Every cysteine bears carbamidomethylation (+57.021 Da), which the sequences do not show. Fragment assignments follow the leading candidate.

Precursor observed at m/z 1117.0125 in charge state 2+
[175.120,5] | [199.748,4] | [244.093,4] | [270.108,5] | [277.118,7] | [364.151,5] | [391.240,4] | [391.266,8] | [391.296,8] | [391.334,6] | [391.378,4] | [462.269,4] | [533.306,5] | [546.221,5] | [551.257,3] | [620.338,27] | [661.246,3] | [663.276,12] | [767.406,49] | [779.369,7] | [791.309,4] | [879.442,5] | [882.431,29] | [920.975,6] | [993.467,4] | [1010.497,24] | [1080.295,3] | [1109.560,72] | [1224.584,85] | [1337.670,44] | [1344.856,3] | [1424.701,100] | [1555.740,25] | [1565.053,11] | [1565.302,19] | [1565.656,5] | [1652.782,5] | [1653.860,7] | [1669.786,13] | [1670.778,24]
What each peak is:
| m/z | ion |
|---|---|
| 175.120 | y1 +R |
| 462.269 | y4 +SSL |
| 533.306 | y5 +A |
| 620.338 | y6 +S |
| 767.406 | y7 +F |
| 882.431 | y8 +D |
| 1010.497 | y9 +Q |
| 1109.560 | y10 +V |
| 1224.584 | y11 +D |
| 1337.670 | y12 +L |
| 1424.701 | y13 +S |
| 1555.740 | y14 +M |
| 1669.786 | y15 +N |
| 993.467 | y9-NH3 |
| 270.108 | b3-H2O |
| 546.221 | b5-H2O |
| 661.246 | b6-NH3 |
| 791.309 | b7-H2O |
| 244.093 | EN internal |
| 277.118 | FE internal |
| 364.151 | SFE internal |
| 1670.778 | y15 M+1 |
Putative peptide: EASFENMSLDVQDFSASSLR
ID confidence: secure, 99%
Theoretical neutral mass: 2232.0005 Da | Precursor error: +4.5 ppm | Cleavages seen: 13 of 19 | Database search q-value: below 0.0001 | Order not shown by the fragments: E1-E5, S17-L19

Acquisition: Sample details: organism: Treponema phagedenis; material: cell pellet. Digest: trypsin. The instrument used was Q Exactive.